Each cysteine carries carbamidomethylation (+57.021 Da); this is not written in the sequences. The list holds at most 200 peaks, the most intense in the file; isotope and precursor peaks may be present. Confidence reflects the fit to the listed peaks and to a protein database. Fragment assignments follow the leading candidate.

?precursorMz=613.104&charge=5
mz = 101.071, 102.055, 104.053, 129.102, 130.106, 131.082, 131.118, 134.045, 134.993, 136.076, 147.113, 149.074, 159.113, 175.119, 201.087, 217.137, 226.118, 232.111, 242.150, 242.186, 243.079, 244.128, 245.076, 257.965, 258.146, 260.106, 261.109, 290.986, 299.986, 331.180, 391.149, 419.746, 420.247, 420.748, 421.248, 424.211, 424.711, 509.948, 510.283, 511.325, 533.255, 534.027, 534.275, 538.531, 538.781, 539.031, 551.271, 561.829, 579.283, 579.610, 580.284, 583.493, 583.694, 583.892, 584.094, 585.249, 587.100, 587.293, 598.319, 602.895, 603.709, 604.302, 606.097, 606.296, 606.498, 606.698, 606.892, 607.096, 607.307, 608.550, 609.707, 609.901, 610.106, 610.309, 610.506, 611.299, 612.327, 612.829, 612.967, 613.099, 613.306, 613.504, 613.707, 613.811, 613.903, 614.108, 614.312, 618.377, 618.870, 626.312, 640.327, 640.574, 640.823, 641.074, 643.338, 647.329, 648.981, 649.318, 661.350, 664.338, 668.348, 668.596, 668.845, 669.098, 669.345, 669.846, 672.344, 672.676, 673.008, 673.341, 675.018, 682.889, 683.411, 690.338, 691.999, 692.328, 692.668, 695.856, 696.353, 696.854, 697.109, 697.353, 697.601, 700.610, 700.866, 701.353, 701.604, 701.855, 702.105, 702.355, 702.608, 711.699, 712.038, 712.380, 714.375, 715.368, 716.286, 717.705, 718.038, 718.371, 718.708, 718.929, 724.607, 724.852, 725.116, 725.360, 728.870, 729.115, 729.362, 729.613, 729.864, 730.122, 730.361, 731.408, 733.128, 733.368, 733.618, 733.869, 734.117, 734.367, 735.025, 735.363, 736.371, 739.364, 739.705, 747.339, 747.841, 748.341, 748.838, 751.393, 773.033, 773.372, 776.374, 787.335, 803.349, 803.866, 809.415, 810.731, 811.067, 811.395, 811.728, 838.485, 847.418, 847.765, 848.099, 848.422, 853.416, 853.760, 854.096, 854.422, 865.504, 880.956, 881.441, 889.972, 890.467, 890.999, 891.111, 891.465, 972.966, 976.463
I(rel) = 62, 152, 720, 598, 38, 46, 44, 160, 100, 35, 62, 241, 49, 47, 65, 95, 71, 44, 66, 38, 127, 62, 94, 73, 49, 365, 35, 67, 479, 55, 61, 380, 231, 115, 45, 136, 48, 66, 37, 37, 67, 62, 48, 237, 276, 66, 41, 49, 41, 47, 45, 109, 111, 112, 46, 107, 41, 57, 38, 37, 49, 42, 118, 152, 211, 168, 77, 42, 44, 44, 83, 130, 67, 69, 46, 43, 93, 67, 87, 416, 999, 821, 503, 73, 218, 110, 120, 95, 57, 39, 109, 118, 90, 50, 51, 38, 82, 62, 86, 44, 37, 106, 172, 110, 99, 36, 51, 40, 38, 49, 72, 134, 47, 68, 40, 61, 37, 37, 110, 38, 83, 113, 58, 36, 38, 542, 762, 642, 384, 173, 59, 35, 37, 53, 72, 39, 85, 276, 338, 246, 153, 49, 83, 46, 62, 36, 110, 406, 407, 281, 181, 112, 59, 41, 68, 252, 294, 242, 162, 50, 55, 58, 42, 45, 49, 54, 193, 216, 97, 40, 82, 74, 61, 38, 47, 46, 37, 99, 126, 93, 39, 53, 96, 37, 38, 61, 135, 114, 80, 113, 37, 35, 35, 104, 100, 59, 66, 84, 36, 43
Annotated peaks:
134.045 → y1
533.255 → y5
661.350 → y6
331.180 → y6 2+
776.374 → y7
847.418 → y8
424.211 → y8 2+
976.463 → y9
587.293 → y16 3+
972.966 → y18 2+
648.981 → y18 3+
691.999 → y19 3+
773.033 → y21 3+
810.731 → y22 3+
853.416 → y23 3+
891.111 → y24 3+
260.106 → b2
391.149 → b3
672.344 → b17 3+
245.076 → y2-H2O
643.338 → y6-H2O
579.283 → y11-H2O 2+
243.079 → b2-NH3
607.307 → b10-H2O 2+
232.111 → a2
609.707 → precursor-NH3 5+
101.071 → imm(Q)
102.055 → imm(E)
104.053 → imm(M)
261.109 → b2 iso1
424.711 → y8 2+ iso1
649.318 → y18 3+ iso1
672.676 → b17 3+ iso1
673.008 → b17 3+ iso2
673.341 → b17 3+ iso3
692.328 → y19 3+ iso1
692.668 → y19 3+ iso2
773.372 → y21 3+ iso1
811.067 → y22 3+ iso1
811.395 → y22 3+ iso2
811.728 → y22 3+ iso3
848.422 → y8 iso1
Sequence: MQMLKLDKENALDRAEQAEADKKAAED
Certainty: very high
Modified residues: none | Molecular formula: C126H213N37O47S2 | Calculated monoisotopic mass: 3060.4856 Da | Share of listed intensity explained: 16% | Cleavages seen: 15 of 26 | From protein: Tropomyosin alpha-1 chain (TPM1, P09493) | Observed mass: 3060.484 Da

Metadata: Taxon: Homo sapiens. Experimental condition: run type: fraction series; material: ureter tissue; clinical group: healthy; extract: whole tissue protein extract, OFFGel isoelectric focusing prefractionation, tryptic digest; method: Q Exactive, 120 min reversed-phase gradient, DDA; fraction: OFFGel fraction 2. Fragmentation method: HCD.